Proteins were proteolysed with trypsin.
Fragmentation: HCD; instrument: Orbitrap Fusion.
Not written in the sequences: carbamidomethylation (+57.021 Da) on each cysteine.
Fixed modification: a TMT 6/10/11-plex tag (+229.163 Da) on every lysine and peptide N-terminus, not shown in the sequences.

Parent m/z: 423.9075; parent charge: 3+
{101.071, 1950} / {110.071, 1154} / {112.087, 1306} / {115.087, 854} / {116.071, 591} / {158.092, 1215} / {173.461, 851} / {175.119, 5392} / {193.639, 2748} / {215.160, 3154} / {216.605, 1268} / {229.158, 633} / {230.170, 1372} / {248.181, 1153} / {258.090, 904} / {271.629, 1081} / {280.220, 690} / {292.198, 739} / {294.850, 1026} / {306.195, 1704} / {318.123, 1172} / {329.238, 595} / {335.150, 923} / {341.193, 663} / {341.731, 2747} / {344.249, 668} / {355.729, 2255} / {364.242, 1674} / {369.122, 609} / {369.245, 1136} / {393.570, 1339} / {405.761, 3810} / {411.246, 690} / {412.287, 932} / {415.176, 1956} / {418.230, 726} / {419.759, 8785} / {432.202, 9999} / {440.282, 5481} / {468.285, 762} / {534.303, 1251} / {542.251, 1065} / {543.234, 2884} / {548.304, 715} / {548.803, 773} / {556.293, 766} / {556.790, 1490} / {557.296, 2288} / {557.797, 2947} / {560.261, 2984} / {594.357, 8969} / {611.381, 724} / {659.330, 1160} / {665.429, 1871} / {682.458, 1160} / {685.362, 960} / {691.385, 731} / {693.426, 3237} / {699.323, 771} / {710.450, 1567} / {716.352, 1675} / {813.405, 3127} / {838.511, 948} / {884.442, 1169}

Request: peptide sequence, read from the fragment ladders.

The precursor ion (m/z 423.9075, charge 3+) has a neutral mass of 1268.701 Da.

Reading from the C-terminal end, the y series starts at water plus a proton (19.018):
y1 175.119: +156.101 = R
y2 335.150: +160.031 = C(+57.02)
y3 432.202: +97.052 = P
y4 560.261: +128.059 = Q
y5 659.330: +99.069 = V
y6 716.352: +57.022 = G
y7 813.405: +97.053 = P
y8 884.442: +71.037 = A
MH+ minus the last y ion: 385.27 = R with the terminal +229.16

b series, N-terminal end first, starting from the mass of a proton (1.007):
b 611.381: +610.374 = an unread stretch
b 710.450: +99.069 = V
b 838.511: +128.061 = Q
How far from the last b ion to MH+ minus water? 413.19 = an unread stretch

RAPGVQPCR is the matched peptide, and its calculated mass is 1268.697 Da.

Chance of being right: 99%
Peak labels:
101.071	Q immonium
112.087	R-NH3 immonium
158.092	y1-NH3
175.119	y1
193.639	b1^2
216.605	y3^2
229.158	b2^2
230.170	intact tag
258.090	int(PC)
306.195	b4^2
318.123	y2-NH3
335.150	y2
355.729	b5^2
411.246	b6-NH3^2
415.176	y3-NH3
418.230	parent-NH3^3
419.759	b6^2
432.202	y3
440.282	b2-NH3
468.285	b7^2
542.251	y4-H2O
543.234	y4-NH3
548.304	b8^2
548.803	b8^2 iso1
560.261	y4
594.357	b4-NH3
611.381	b4
659.330	y5
682.458	a5
693.426	b5-NH3
699.323	y6-NH3
710.450	b5
716.352	y6
813.405	y7
838.511	b6
884.442	y8